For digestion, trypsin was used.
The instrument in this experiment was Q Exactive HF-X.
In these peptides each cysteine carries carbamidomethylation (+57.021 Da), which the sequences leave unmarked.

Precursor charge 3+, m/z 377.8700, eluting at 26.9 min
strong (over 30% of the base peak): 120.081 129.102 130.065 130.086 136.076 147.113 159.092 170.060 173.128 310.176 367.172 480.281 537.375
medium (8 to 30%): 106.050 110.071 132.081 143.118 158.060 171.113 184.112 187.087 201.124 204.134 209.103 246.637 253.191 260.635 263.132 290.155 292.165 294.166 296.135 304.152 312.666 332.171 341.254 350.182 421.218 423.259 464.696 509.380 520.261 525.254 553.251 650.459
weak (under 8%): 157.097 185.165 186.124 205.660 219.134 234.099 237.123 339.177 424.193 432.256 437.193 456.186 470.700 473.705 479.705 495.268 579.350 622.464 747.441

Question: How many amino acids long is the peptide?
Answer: Number of residues: 10.

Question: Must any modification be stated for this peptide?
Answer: No, there is none to report.

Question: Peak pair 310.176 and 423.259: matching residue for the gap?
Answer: The separation is 113.083, consistent with leucine or isoleucine (L/I) at residue mass 113.084.

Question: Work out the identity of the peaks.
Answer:
110.07: imm H
129.10: y1-H2O
130.09: y1-NH3
136.08: imm Y
147.11: y1
159.09: imm W
292.17: y2-H2O
296.14: b3
310.18: y2
339.18: a4
367.17: b4
423.26: y3
480.28: y4
525.25: a5
553.25: b5
579.35: y5

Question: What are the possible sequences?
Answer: GTHAWVGLYK
How sure: secure

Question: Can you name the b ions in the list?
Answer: b3, b4 and b5.

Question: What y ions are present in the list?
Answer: y1, y2, y3, y4 and y5.

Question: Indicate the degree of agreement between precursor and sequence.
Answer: The theoretical m/z is 377.8697, which gives an error of +0.8 ppm.